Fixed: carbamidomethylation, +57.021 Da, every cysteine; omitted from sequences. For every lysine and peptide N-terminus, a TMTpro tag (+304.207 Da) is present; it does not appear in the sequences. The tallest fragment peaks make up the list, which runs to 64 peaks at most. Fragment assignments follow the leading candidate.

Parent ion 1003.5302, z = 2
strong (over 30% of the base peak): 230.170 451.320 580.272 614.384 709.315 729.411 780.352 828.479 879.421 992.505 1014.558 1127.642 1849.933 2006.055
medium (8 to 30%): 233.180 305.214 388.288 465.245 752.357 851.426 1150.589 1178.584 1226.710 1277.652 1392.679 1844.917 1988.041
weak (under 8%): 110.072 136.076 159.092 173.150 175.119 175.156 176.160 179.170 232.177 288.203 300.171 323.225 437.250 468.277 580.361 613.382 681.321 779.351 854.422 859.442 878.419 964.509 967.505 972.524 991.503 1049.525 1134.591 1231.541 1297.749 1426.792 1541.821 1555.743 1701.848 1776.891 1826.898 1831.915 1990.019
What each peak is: 451.320 [y1 +K], 614.384 [y2 +Y], 729.411 [y3 +D], 828.479 [y4 +V], 1014.558 [y5 +W], 1127.642 [y6 +L], 1226.710 [y7 +V], 1297.749 [y8 +A], 1426.792 [y9 +E], 1541.821 [y10 +D], 465.245 [b1 +C], 580.272 [b2 +D], 709.315 [b3 +E], 780.352 [b4 +A], 879.421 [b5 +V], 992.505 [b6 +L], 1178.584 [b7 +W], 1277.652 [b8 +V], 1392.679 [b9 +D], 1555.743 [b10 +Y], 437.250 [a1], 681.321 [a3], 752.357 [a4], 851.426 [a5], 964.509 [a6], 1150.589 [a7], 2006.055 [prec], 300.171 [internal-LW], 136.076 [imm Y], 159.092 [imm W], 305.214 [intact tag]
Best candidate: CDEAVLWVDYK
Estimated confidence: very high
Elemental formula: C79[13C]14H142N16[15N]4O26S | Calculated mass: 2005.0476 Da | Error: -0.9 ppm | Explained intensity: 80% | Backbone bonds with an ion: 10 of 10 | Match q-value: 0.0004 | Protein: Pyruvate kinase (PKM, A0A9F2Q4F9) | Location: 147-157 | Taxon: Python bivittatus

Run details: This sample is of Python bivittatus origin. The protease here was trypsin. The experiment used Q Exactive HF-X as its mass spectrometer. Fragments with a clear isotope pattern were recalculated as singly charged ions.